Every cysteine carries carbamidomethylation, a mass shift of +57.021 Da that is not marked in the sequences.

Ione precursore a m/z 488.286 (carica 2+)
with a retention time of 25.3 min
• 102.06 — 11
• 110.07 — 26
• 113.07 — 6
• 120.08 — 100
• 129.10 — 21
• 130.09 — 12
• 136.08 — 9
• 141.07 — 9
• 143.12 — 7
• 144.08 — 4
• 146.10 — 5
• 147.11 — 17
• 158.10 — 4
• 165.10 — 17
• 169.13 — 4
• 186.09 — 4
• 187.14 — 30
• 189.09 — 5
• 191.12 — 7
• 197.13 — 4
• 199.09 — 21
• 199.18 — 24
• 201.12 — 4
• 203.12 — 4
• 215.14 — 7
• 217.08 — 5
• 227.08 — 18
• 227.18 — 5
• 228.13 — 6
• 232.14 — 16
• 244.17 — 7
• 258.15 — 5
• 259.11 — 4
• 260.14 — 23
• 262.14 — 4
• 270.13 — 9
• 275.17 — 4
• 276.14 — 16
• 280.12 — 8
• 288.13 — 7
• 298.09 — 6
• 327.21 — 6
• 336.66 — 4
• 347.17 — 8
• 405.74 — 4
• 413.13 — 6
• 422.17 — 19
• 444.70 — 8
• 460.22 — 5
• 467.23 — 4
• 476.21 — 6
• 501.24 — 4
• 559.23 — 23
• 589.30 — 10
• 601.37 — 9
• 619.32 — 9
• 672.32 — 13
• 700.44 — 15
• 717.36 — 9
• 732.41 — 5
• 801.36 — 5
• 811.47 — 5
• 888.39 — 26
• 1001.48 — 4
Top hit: FQVLNVQK
Assignment confidence: secure, 98%
Calculated mass: 974.5549 Da | Share of listed intensity explained: 30% | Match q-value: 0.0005 | Stretches of unproven order: F1-Q2, L4-V6
Matched peaks: 147.11 -> y1, 275.17 -> y2, 601.37 -> y5, 700.44 -> y6, 276.14 -> b2, 129.10 -> y1-18, 130.09 -> y1-17, 258.15 -> y2-17, 811.47 -> y7-17, 259.11 -> b2-17, 327.21 -> VLN internal, 120.08 -> imm F

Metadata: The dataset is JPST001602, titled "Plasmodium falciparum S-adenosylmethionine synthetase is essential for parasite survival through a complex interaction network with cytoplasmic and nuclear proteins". Experimental condition: organism: Plasmodium falciparum; strain: NF54; extract: streptavidin pull-down of biotinylated proteins; method: nanoLC-MS/MS Orbitrap Exploris 480 DDA positive mode. Digestion of the proteins employed trypsin. Fragmentation method: HCD.